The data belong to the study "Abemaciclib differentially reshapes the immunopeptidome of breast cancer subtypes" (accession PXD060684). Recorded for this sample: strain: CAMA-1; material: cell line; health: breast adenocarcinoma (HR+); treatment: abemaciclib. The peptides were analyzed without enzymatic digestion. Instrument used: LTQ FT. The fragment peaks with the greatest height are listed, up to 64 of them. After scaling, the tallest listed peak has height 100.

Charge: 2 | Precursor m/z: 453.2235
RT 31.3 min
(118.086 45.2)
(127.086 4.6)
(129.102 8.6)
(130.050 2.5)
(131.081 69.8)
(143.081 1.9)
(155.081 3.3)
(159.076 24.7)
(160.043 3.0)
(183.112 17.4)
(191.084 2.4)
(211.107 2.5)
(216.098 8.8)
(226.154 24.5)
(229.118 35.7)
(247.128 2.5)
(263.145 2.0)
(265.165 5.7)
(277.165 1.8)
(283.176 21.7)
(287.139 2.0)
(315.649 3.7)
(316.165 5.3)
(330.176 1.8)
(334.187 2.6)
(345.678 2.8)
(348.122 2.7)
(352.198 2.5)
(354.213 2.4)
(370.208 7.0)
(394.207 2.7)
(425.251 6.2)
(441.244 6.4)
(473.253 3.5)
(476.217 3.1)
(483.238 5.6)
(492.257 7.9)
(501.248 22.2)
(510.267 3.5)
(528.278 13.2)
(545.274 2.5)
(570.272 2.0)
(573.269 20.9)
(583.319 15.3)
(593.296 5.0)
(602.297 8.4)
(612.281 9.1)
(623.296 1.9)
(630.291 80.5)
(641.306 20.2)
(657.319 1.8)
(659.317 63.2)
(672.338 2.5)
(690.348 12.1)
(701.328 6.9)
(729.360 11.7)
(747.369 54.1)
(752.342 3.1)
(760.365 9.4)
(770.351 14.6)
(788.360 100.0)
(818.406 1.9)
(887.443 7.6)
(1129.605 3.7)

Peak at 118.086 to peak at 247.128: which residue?
The difference is 129.042, which corresponds to glutamate (E), residue mass 129.043.

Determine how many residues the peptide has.
Number of residues: 9.

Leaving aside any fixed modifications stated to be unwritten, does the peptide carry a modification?
Modifications to report: none.

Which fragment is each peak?
118.086 is y1+, 247.128 is y2+, 593.296 is y5+, 690.348 is y6+, 345.678 is y6++, 747.369 is y7+, 818.406 is y8+, 159.076 is b2+, 216.098 is b3+, 441.244 is b5+, 528.278 is b6+, 659.317 is b7+, 788.360 is b8+, 229.118 is y2-H2O+, 672.338 is y6-H2O+, 729.360 is y7-H2O+, 510.267 is b6-H2O+, 641.306 is b7-H2O+, 770.351 is b8-H2O+, 131.081 is a2+, 760.365 is a8+, 127.086 is int. GP-CO, 155.081 is int. GP, 226.154 is int. PK, 283.176 is int. GPK, 348.122 is int. SME, 354.213 is int. AGPK, 370.208 is int. GPKS, 476.217 is int. KSME, 573.269 is int. PKSME

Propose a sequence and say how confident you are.
SAGPKSMEV
Est. probability: 0.99

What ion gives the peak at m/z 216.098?
That peak, m/z 216.098, is b3+: the first 3 residues (SAG), charge 1+.